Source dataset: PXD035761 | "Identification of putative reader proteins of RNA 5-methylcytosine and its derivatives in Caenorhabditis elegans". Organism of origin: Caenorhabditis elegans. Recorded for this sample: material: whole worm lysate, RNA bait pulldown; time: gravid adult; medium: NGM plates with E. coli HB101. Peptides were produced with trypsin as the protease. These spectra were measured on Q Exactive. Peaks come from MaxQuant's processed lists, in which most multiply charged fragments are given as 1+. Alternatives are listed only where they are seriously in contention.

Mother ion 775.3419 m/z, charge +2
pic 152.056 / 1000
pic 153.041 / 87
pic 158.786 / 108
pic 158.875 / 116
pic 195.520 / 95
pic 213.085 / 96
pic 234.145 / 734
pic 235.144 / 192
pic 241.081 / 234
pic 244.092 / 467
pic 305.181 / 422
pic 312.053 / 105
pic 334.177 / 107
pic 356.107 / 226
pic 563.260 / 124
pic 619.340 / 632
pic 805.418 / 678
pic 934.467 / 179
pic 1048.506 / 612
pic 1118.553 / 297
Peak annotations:
234.145 y2
305.181 y3
619.340 y6
805.418 y7
934.467 y8
1048.506 y9
241.081 b2-18
356.107 b3-18
244.092 int. DQ
Sequence: EEDQNEWSNLASK (prob. 99%)
Modified residues: none; Formula: C64H96N18O27; Monoisotopic mass: 1548.6692 Da; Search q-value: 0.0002; Residues the ladder does not order: E1-Q4, S8-L10, S12-K13